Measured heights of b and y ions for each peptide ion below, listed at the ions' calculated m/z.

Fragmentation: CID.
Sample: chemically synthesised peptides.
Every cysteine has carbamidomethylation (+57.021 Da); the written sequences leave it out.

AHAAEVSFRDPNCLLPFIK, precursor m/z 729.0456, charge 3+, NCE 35
209.1033:0.04 "b2+"
260.1969:0.01 "y2+"
280.1404:0.07 "b3+"
290.1479:0.01 "b6++"
309.2047:0.01 "y5++"
351.1775:0.02 "b4+"
365.7467:0.01 "y6++"
407.1981:0.01 "b8++"
407.2653:0.01 "y3+"
445.7621:0.01 "y7++"
480.2201:0.04 "b5+"
485.2487:0.01 "b9++"
504.3181:0.09 "y4+"
542.7621:0.04 "b10++"
551.3099:0.02 "y9++"
579.2885:0.05 "b6+"
591.2885:0.01 "b11++"
608.8234:0.01 "y10++"
617.4021:0.02 "y5+"
648.3100:0.02 "b12++"
666.3206:0.02 "b7+"
686.8739:0.02 "y11++"
730.4861:0.01 "y6+"
760.4081:0.05 "y12++"
784.8674:0.05 "b14++"
803.9241:0.14 "y13++"
813.3890:0.01 "b8+"
841.4094:0.12 "b15++"
853.4584:0.18 "y14++"
889.9358:0.01 "b16++"
890.5168:0.02 "y7+"
917.9797:0.16 "y15++"
953.4982:0.41 "y16++"
963.4700:0.03 "b17++"
969.4901:0.01 "b9+"
989.0168:1.00 "y17++"
1004.5598:0.01 "y8+"
1020.0120:0.03 "b18++"
1057.5463:0.01 "y18++"
1084.5171:0.01 "b10+"
1101.6125:0.06 "y9+"
1181.5698:0.01 "b11+"
1216.6394:0.01 "y10+"
1295.6127:0.01 "b12+"
1372.7406:0.01 "y11+"
1455.6434:0.01 "b13+"
1519.8090:0.01 "y12+"
1568.7274:0.01 "b14+"
1606.8411:0.01 "y13+"
1681.8115:0.01 "b15+"

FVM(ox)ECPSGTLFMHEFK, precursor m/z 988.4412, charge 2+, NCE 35
294.1812:0.02 "y2+"
394.1795:0.05 "b3+"
423.2238:0.02 "y3+"
523.2221:0.05 "b4+"
555.2761:0.01 "y9++"
560.2827:0.10 "y4+"
647.3184:0.01 "y11++"
683.2527:0.10 "b5+"
691.3232:0.07 "y5+"
727.3338:0.03 "y12++"
777.3329:0.01 "b13++"
780.3055:0.01 "b6+"
791.8550:0.01 "y13++"
838.3916:0.15 "y6+"
841.8542:0.03 "b14++"
865.3727:0.36 "y14++"
867.3375:0.05 "b7+"
914.9070:0.09 "y15++"
915.3884:0.09 "b15++"
924.3590:0.08 "b8+"
951.4757:0.08 "y7+"
1025.4067:0.04 "b9+"
1052.5233:0.05 "y8+"
1109.5448:0.11 "y9+"
1138.4907:0.03 "b10+"
1196.5769:0.05 "y10+"
1285.5592:0.03 "b11+"
1293.6296:1.00 "y11+"
1416.5996:0.04 "b12+"
1453.6603:0.19 "y12+"
1553.6586:0.05 "b13+"
1582.7029:0.10 "y13+"
1682.7012:0.06 "b14+"
1729.7383:0.02 "y14+"
1828.8066:0.01 "y15+"
1829.7695:0.02 "b15+"

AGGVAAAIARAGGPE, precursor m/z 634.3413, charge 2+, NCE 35
186.0873:0.01 "b3+"
245.1132:0.42 "y2+"
285.1557:0.08 "b4+"
302.1347:0.33 "y3+"
329.1694:0.01 "y7++"
356.1928:0.12 "b5+"
359.1561:0.13 "y4+"
421.2299:0.01 "y9++"
427.2299:0.23 "b6+"
430.1932:0.37 "y5+"
455.2669:0.01 "b11++"
492.2671:0.03 "y11++"
498.2671:0.36 "b7+"
512.2883:0.06 "b13++"
541.8013:0.03 "y12++"
560.8147:0.11 "b14++"
570.3120:0.03 "y13++"
586.2944:0.85 "y6+"
611.3511:0.59 "b8+"
657.3315:1.00 "y7+"
682.3882:0.47 "b9+"
770.4155:0.67 "y8+"
838.4894:0.64 "b10+"
841.4526:0.60 "y9+"
909.5265:0.39 "b11+"
912.4897:0.31 "y10+"
966.5479:0.70 "b12+"
983.5269:0.28 "y11+"
1023.5694:0.53 "b13+"
1082.5953:0.01 "y12+"
1120.6222:0.01 "b14+"
1139.6167:0.01 "y13+"

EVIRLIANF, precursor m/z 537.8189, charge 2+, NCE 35
166.0863:0.09 "y1+"
229.1183:0.05 "b2+"
280.1292:0.37 "y2+"
306.1974:0.02 "b5++"
342.2024:0.02 "b3+"
351.1663:0.71 "y3+"
362.7394:0.01 "b6++"
367.2214:0.01 "y6++"
398.2580:0.01 "b7++"
423.7634:0.04 "y7++"
455.2794:0.25 "b8++"
464.2504:0.13 "y4+"
498.3035:0.05 "b4+"
577.3344:0.05 "y5+"
611.3875:0.10 "b5+"
724.4716:1.00 "b6+"
733.4355:0.10 "y6+"
795.5087:0.46 "b7+"
846.5196:0.13 "y7+"
909.5516:0.20 "b8+"
945.5880:0.02 "y8+"

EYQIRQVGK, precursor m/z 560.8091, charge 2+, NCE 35
204.1343:0.42 "y2+"
293.1132:0.07 "b2+"
294.1848:0.01 "y5++"
303.2027:0.16 "y3+"
350.7269:0.01 "y6++"
409.7114:0.01 "b6++"
414.7561:0.41 "y7++"
421.1718:0.18 "b3+"
431.2613:0.13 "y4+"
459.2456:0.08 "b7++"
487.7563:0.11 "b8++"
496.2878:0.78 "y8++"
534.2559:0.06 "b4+"
587.3624:0.69 "y5+"
690.3569:0.20 "b5+"
700.4464:0.49 "y6+"
818.4155:0.25 "b6+"
828.5050:0.42 "y7+"
917.4839:1.00 "b7+"
974.5054:0.48 "b8+"
991.5684:0.02 "y8+"

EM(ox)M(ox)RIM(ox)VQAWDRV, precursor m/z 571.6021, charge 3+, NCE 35
195.1108:0.01 "y3++"
274.1874:0.11 "y2+"
277.0853:0.01 "b2+"
288.1505:0.05 "y4++"
290.6145:0.02 "b4++"
323.6690:0.05 "y5++"
347.1566:0.01 "b5++"
387.6983:0.07 "y6++"
389.2143:0.19 "y3+"
420.6743:0.04 "b6++"
424.1207:0.02 "b3+"
437.2325:0.15 "y7++"
470.2085:0.14 "b7++"
510.7502:0.11 "y8++"
534.2377:0.11 "b8++"
567.2922:0.01 "y9++"
575.2936:0.13 "y4+"
580.2218:0.01 "b4+"
645.3428:0.19 "y10++"
646.3307:1.00 "y5+"
662.7960:0.01 "b10++"
693.3058:0.02 "b5+"
718.8605:0.20 "y11++"
720.3094:0.04 "b11++"
774.3893:0.37 "y6+"
792.3782:0.01 "y12++"
798.3600:0.02 "b12++"
840.3412:0.04 "b6+"
873.4577:0.21 "y7+"
939.4097:0.02 "b7+"
1020.4931:0.04 "y8+"
1067.4683:0.01 "b8+"
1133.5771:0.01 "y9+"
1138.5054:0.01 "b9+"

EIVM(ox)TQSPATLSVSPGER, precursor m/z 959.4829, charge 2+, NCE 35
304.1616:0.01 "y2+"
342.2024:0.01 "b3+"
361.1830:0.01 "y3+"
458.2358:0.38 "y4+"
473.2536:0.01 "y9++"
489.2378:0.02 "b4+"
508.7722:0.01 "y10++"
545.2678:1.00 "y5+"
557.2986:0.01 "y11++"
590.2854:0.02 "b5+"
600.8146:0.01 "y12++"
644.3362:0.12 "y6+"
715.3677:0.01 "y14++"
718.3440:0.09 "b6+"
731.3682:0.49 "y7+"
788.8854:0.13 "y15++"
805.3760:0.14 "b7+"
838.4196:0.10 "y16++"
844.4523:0.19 "y8+"
902.4288:0.01 "b8+"
945.5000:0.13 "y9+"
973.4659:0.04 "b9+"
1016.5371:0.03 "y10+"
1074.5135:0.06 "b10+"
1113.5898:0.50 "y11+"
1187.5977:0.17 "b11+"
1200.6219:0.35 "y12+"
1274.6296:0.05 "b12+"
1328.6804:0.08 "y13+"
1373.6981:0.30 "b13+"
1429.7281:0.09 "y14+"
1460.7301:0.16 "b14+"
1557.7828:0.01 "b15+"
1576.7635:0.03 "y15+"
1614.8043:0.01 "b16+"
1675.8319:0.01 "y16+"
1743.8469:0.03 "b17+"
1788.9160:0.01 "y17+"

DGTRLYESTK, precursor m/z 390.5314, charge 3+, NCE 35
147.1128:0.21 "y1+"
168.0999:0.01 "y3++"
173.0557:0.11 "b2+"
232.6212:0.04 "y4++"
248.1605:0.06 "y2+"
272.1479:0.07 "b5++"
274.1034:0.03 "b3+"
314.1529:0.21 "y5++"
335.1925:0.67 "y3+"
370.6949:0.18 "y6++"
418.2009:0.08 "b7++"
430.2045:0.13 "b4+"
448.7455:0.21 "y7++"
461.7169:0.10 "b8++"
464.2351:0.93 "y4+"
499.2693:1.00 "y8++"
512.2407:0.17 "b9++"
527.7800:0.69 "y9++"
543.2885:0.13 "b5+"
627.2985:0.19 "y5+"
706.3519:0.03 "b6+"
740.3825:0.02 "y6+"
835.3945:0.01 "b7+"
922.4265:0.01 "b8+"

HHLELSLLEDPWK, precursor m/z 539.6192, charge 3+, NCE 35
167.0997:0.01 "y2++"
259.1295:0.01 "b4++"
273.1396:0.01 "y4++"
275.1251:0.01 "b2+"
315.6715:0.10 "b5++"
333.1921:0.03 "y2+"
337.6609:0.02 "y5++"
359.1876:0.11 "b6++"
388.2092:0.02 "b3+"
394.2029:0.39 "y6++"
415.7296:0.62 "b7++"
430.2449:0.37 "y3+"
450.7449:0.23 "y7++"
472.2716:1.00 "b8++"
494.2609:0.13 "y8++"
517.2518:0.15 "b4+"
545.2719:0.16 "y4+"
550.8030:0.06 "y9++"
594.3064:0.20 "b10++"
615.3243:0.01 "y10++"
630.3358:0.15 "b5+"
642.8328:0.05 "b11++"
674.3144:0.86 "y5+"
717.3679:0.21 "b6+"
735.8724:0.19 "b12++"
740.3958:0.02 "y12++"
787.3985:0.66 "y6+"
830.4519:0.32 "b7+"
900.4825:0.08 "y7+"
943.5359:0.02 "b8+"
987.5146:0.04 "y8+"
1100.5986:0.01 "y9+"

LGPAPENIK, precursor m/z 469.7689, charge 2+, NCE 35
147.1128:0.01 "y1+"
171.1128:0.01 "b2+"
252.1448:0.01 "y4++"
260.1969:0.01 "y2+"
268.1656:0.01 "b3+"
300.6712:0.01 "y5++"
336.1898:0.01 "y6++"
339.2027:0.08 "b4+"
374.2398:0.01 "y3+"
384.7162:1.00 "y7++"
413.2269:0.10 "y8++"
436.2554:0.01 "b5+"
503.2824:0.01 "y4+"
565.2980:0.01 "b6+"
600.3351:0.21 "y5+"
671.3723:0.02 "y6+"
679.3409:0.01 "b7+"
768.4250:0.05 "y7+"
792.4250:0.02 "b8+"
825.4465:0.03 "y8+"

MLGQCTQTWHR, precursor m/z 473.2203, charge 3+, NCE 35
175.1190:0.02 "y1+"
245.1318:0.09 "b2+"
300.1561:0.01 "y4++"
302.1533:0.01 "b3+"
312.1779:0.03 "y2+"
364.1854:0.01 "y5++"
430.2119:0.01 "b4+"
494.7245:0.04 "y7++"
498.2572:0.01 "y3+"
558.7538:0.03 "y8++"
587.2645:1.00 "y9++"
590.2425:0.01 "b5+"
599.3049:0.02 "y4+"
622.2710:0.01 "b10++"
643.8066:0.34 "y10++"
691.2902:0.01 "b6+"
727.3634:0.01 "y5+"
819.3488:0.01 "b7+"
828.4111:0.01 "y6+"
920.3964:0.01 "b8+"
988.4418:0.01 "y7+"
1106.4757:0.01 "b9+"
1173.5219:0.01 "y9+"

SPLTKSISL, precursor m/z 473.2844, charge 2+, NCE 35
132.1019:0.01 "y1+"
185.0921:0.22 "b2+"
219.1339:0.45 "y2+"
264.1630:0.01 "b5++"
298.1761:0.27 "b3+"
332.2180:0.03 "y3+"
364.2211:0.02 "b7++"
381.2420:0.34 "y7++"
399.2238:0.33 "b4+"
407.7371:0.13 "b8++"
419.2500:0.03 "y4+"
429.7684:0.95 "y8++"
527.3188:0.07 "b5+"
547.3450:0.44 "y5+"
614.3508:0.06 "b6+"
648.3926:1.00 "y6+"
727.4349:0.37 "b7+"
761.4767:0.73 "y7+"
814.4669:0.36 "b8+"
858.5295:0.01 "y8+"

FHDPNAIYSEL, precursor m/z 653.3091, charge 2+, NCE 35
261.1445:0.05 "y2+"
285.1346:0.02 "b2+"
306.1323:0.01 "b5++"
341.6508:0.01 "b6++"
348.1765:0.17 "y3+"
398.1928:0.01 "b7++"
400.1616:0.04 "b3+"
479.7245:0.09 "b8++"
497.2143:0.13 "b4+"
511.2399:0.59 "y4+"
523.2405:0.06 "b9++"
587.7618:0.56 "b10++"
611.2573:0.04 "b5+"
624.3239:0.14 "y5+"
682.2944:0.20 "b6+"
695.3610:0.02 "y6+"
795.3784:1.00 "b7+"
809.4039:0.01 "y7+"
906.4567:0.03 "y8+"
958.4418:0.53 "b8+"
1021.4836:0.01 "y9+"
1045.4738:0.14 "b9+"
1158.5426:0.01 "y10+"
1174.5164:0.07 "b10+"

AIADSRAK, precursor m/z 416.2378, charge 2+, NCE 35
147.1128:0.02 "y1+"
185.1284:0.25 "b2+"
218.1499:0.01 "y2+"
231.1452:0.04 "y4++"
256.1656:0.06 "b3+"
288.6586:0.01 "y5++"
307.6665:0.01 "b6++"
324.1772:0.53 "y6++"
343.1850:0.02 "b7++"
371.1925:0.06 "b4+"
374.2510:0.02 "y3+"
380.7192:0.19 "y7++"
458.2245:0.01 "b5+"
461.2831:0.22 "y4+"
576.3100:0.22 "y5+"
614.3256:0.02 "b6+"
647.3471:1.00 "y6+"
685.3628:0.06 "b7+"
760.4312:0.01 "y7+"